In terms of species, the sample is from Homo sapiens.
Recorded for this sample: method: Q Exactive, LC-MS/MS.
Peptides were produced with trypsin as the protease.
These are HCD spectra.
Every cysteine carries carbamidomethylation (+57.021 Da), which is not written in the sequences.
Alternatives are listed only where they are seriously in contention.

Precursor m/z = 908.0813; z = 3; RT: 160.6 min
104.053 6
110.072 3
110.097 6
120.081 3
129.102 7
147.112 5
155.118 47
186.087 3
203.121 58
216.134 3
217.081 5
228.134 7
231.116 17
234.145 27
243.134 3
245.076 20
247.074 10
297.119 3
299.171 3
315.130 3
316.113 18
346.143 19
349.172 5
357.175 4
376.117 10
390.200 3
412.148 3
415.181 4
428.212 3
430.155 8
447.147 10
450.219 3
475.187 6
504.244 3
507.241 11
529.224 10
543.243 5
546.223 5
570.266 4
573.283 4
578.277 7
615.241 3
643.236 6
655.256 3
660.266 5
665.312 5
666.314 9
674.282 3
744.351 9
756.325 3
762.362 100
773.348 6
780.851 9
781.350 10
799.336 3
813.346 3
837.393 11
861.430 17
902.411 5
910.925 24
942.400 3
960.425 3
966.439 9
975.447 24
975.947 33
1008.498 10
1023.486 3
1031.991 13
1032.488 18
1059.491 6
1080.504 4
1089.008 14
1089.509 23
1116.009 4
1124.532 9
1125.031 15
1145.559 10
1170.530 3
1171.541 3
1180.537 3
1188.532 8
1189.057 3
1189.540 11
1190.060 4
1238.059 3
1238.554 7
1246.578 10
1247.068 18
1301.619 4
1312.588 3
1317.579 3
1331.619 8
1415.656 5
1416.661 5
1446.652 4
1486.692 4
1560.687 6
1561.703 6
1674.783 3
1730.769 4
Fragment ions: {"147.112": "y1 +K", "234.145": "y2 +S", "349.172": "y3 +D", "450.219": "y4 +T", "507.241": "y5 +G", "578.277": "y6 +A", "665.312": "y7 +S", "762.362": "y8 +P", "861.430": "y9 +V", "1008.498": "y10 +F", "1145.559": "y11 +H", "573.283": "y11^2", "1331.619": "y13 +GE", "666.314": "y13^2", "1446.652": "y14 +N[Deamidated]", "1560.687": "y15 +N", "780.851": "y15^2", "837.393": "y16^2 +L", "910.925": "y17^2 +F", "975.447": "y18^2 +E", "1031.991": "y19^2 +L", "1089.008": "y20^2 +N", "1124.532": "y21^2 +A", "1189.057": "y22^2 +E", "231.116": "b2 +VM", "346.143": "b3 +D", "475.187": "b4 +E", "546.223": "b5 +A", "660.266": "b6 +N", "773.348": "b7 +L", "129.102": "y1-18", "216.134": "y2-18", "744.351": "y8-18", "966.439": "y18-18^2", "1080.504": "y20-17^2", "1116.009": "y21-17^2", "1180.537": "y22-17^2", "1238.059": "y23-17^2", "643.236": "b6-17", "756.325": "b7-17", "203.121": "a2", "902.411": "precursor-17^3", "186.087": "AN internal", "217.081": "TD internal", "228.134": "NL internal", "243.134": "LE internal", "245.076": "DE internal", "247.074": "MD internal", "297.119": "EAN-18 internal", "299.171": "ANL internal", "315.130": "EAN internal", "316.113": "DEA internal", "357.175": "NLE internal", "376.117": "MDE internal", "390.200": "LEF internal", "428.212": "EANL internal", "430.155": "DEAN internal", "504.244": "NLEF internal", "529.224": "PSAGTD internal", "104.053": "imm(M)", "110.072": "imm(H)", "120.081": "imm(F)", "781.350": "y15^2 isotope", "975.947": "y18^2 isotope", "1032.488": "y19^2 isotope", "1089.509": "y20^2 isotope", "1125.031": "y21^2 isotope", "1238.554": "y23-17^2 isotope", "1561.703": "y15 isotope"}
Peptide matches:
  VMDEANLEFLNN[Deamidated]GEHFVPSAGTDSK | confident, 98%
Modified residues: deamidation on N12; Elemental formula: C117H176N30O43S; Monoisotopic mass: 2721.2228 Da; Error: -0.3 ppm; Backbone bonds with an ion: 22 of 24; Species: Homo sapiens; Residues the ladder does not order: V1-M2, G13-E14